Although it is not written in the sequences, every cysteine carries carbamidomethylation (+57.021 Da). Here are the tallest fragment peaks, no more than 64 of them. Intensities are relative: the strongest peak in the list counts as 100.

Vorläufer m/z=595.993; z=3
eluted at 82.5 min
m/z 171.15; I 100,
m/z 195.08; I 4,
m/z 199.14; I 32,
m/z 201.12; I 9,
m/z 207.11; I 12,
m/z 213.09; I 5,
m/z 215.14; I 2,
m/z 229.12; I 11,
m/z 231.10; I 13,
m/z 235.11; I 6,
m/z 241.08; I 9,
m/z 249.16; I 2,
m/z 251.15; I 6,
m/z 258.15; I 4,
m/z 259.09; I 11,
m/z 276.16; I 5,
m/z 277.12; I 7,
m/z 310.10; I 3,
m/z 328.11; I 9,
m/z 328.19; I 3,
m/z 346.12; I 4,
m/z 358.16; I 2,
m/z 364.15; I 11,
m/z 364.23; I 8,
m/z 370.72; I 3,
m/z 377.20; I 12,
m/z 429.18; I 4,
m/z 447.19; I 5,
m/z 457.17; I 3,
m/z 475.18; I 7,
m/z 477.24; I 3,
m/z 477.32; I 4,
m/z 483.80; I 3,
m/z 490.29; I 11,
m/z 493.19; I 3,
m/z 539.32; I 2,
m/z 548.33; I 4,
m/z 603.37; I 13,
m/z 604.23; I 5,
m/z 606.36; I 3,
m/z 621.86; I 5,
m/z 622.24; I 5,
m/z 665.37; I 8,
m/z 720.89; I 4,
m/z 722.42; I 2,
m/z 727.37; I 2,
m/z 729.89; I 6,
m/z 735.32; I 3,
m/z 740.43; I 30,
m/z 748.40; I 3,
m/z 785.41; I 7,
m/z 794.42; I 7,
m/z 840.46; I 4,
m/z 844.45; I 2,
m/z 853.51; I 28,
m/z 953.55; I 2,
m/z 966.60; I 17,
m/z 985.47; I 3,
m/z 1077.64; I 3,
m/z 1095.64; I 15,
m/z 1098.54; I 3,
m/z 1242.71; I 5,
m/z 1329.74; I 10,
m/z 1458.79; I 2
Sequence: VVEESFEIIHLLTEK
ID confidence: very high, 99%
Modified residues: none | Molecular formula: C82H132N18O26 | Share of listed intensity explained: 88% | Bond coverage: 12 of 14 | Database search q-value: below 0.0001 | Source protein: Small ribosomal subunit protein uS7 (RPS5, O15587) | Protein positions: 94-108 | Species: Entamoeba histolytica | Neutral mass: 1784.957 Da | Order not fixed by the main ion series: E14-K15
Peak annotations: 276.16: y2+ | 377.20: y3+ | 490.29: y4+ | 603.37: y5+ | 740.43: y6+ | 370.72: y6++ | 853.51: y7+ | 966.60: y8+ | 483.80: y8++ | 1095.64: y9+ | 548.33: y9++ | 1242.71: y10+ | 621.86: y10++ | 1329.74: y11+ | 665.37: y11++ | 1458.79: y12+ | 729.89: y12++ | 794.42: y13++ | 199.14: b2+ | 328.19: b3+ | 258.15: y2-H2O+ | 722.42: y6-H2O+ | 1077.64: y9-H2O+ | 539.32: y9-H2O++ | 720.89: y12-H2O++ | 785.41: y13-H2O++ | 171.15: a2+ | 201.12: internal VE-CO | 207.11: internal SF-CO | 213.09: internal TE-H2O | 215.14: internal LT | 229.12: internal VE | 231.10: internal TE | 235.11: internal SF | 241.08: internal EE-H2O | 251.15: internal IH | 259.09: internal EE | 277.12: internal FE | 328.11: internal EES-H2O | 346.12: internal EES | 358.16: internal VEE | 364.15: internal ESF | 364.23: internal IIH | 477.24: internal SFEI | 477.32: internal IIHL | 493.19: internal EESF

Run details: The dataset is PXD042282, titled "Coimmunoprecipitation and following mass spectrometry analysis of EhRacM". Species: Entamoeba histolytica HM-1:IMSS. Experimental condition: strain: HM-1:IMSS; material: trophozoites; genotype: HA-EhRacM overexpression; treatment: DSP crosslinking; medium: BIS medium; extract: anti-HA co-immunoprecipitation eluate. Protein digestion was performed with trypsin. Spectrometer: Orbitrap Fusion Lumos.